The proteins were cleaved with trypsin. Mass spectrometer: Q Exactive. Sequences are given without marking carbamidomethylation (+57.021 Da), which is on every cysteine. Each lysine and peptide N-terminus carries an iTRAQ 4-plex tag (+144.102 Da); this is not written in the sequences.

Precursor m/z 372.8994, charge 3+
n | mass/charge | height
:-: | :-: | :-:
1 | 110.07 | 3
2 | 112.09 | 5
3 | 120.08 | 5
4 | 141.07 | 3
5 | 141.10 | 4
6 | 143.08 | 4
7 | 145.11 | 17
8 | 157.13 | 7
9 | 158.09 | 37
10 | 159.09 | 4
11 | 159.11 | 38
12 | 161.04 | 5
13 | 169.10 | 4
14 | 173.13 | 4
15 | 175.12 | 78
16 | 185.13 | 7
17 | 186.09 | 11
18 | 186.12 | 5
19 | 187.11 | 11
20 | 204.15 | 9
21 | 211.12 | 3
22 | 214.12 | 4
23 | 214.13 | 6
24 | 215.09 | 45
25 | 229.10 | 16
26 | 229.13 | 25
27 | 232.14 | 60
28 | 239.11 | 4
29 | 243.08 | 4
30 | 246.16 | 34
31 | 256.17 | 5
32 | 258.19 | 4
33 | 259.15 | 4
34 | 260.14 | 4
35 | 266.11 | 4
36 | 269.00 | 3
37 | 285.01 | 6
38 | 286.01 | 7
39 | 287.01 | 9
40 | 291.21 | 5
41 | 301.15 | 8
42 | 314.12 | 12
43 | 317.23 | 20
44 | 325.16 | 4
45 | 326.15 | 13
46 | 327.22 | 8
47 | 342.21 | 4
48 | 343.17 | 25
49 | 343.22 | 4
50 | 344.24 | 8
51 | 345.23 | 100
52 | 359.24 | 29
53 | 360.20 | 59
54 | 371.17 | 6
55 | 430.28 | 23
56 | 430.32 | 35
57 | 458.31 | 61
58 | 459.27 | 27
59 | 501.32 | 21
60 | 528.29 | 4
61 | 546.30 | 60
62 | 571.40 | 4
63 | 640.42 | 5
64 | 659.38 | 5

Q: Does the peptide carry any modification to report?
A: The answer is no.

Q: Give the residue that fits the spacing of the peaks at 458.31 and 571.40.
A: It works out to 113.09, which fits leucine or isoleucine (L/I) (residue mass 113.08).

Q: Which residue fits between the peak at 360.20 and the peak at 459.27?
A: Gap: 99.07 | Match: valine (V) | Residue mass: 99.07

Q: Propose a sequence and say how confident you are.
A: SLLLSVNAR
How sure: 0.99
Could also be: none

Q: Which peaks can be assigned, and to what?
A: 175.12 is y1, 246.16 is y2, 360.20 is y3, 459.27 is y4, 546.30 is y5, 659.38 is y6, 232.14 is b1, 345.23 is b2, 458.31 is b3, 571.40 is b4, 158.09 is y1-NH3, 229.13 is y2-NH3, 343.17 is y3-NH3, 528.29 is y5-H2O, 327.22 is b2-H2O, 640.42 is b5-H2O, 204.15 is a1, 317.23 is a2, 430.32 is a3, 159.11 is int(SV-CO), 169.10 is int(SV-H2O), 186.09 is int(NA), 186.12 is int(VN-CO), 187.11 is int(SV), 214.12 is int(VN), 301.15 is int(SVN), 112.09 is immonium R-NH3, 145.11 is tag ion